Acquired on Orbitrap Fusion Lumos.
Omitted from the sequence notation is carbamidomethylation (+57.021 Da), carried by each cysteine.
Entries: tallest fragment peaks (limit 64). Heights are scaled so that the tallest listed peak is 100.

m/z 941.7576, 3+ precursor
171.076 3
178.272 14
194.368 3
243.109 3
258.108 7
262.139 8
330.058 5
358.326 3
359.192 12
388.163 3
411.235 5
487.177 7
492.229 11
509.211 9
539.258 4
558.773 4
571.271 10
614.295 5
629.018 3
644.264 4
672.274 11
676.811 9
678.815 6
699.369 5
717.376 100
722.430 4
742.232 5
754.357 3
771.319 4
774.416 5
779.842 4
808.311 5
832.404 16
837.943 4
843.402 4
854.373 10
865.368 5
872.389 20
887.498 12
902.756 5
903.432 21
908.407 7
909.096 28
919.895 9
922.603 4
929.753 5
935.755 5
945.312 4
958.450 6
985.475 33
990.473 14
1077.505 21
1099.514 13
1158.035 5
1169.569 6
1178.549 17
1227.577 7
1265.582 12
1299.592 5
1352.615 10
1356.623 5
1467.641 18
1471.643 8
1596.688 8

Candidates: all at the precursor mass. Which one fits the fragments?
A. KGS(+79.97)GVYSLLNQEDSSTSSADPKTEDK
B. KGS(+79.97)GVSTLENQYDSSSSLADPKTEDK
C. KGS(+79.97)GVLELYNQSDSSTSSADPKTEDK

A, i.e. KGS(+79.97)GVYSLLNQEDSSTSSADPKTEDK.

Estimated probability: 99%
Identified fragments:
internal NQ: 243.109
internal QE: 258.108
y2: 262.139
y6(2+): 359.192
b5-H3PO4: 411.235
internal NQED: 487.177
y4: 492.229
b5: 509.211
y10(2+): 539.258
internal PKTED: 571.271
b11(2+): 614.295
b6: 672.274
y13(2+): 676.811
b12(2+): 678.815
y6-H2O: 699.369
y6: 717.376
b8-H3PO4: 774.416
b14(2+): 779.842
y7: 832.404
b8-H2O: 854.373
b16-NH3(2+): 865.368
b8: 872.389
b9-H3PO4: 887.498
y8: 903.432
parent-H3PO4(3+): 909.096
y17(2+): 919.895
parent-H2O(3+): 935.755
b9: 985.475
y9: 990.473
y10: 1077.505
b10: 1099.514
y21(2+): 1158.035
y11: 1178.549
b11: 1227.577
y12: 1265.582
y13: 1352.615
b12: 1356.623
y14: 1467.641
b13: 1471.643
y15: 1596.688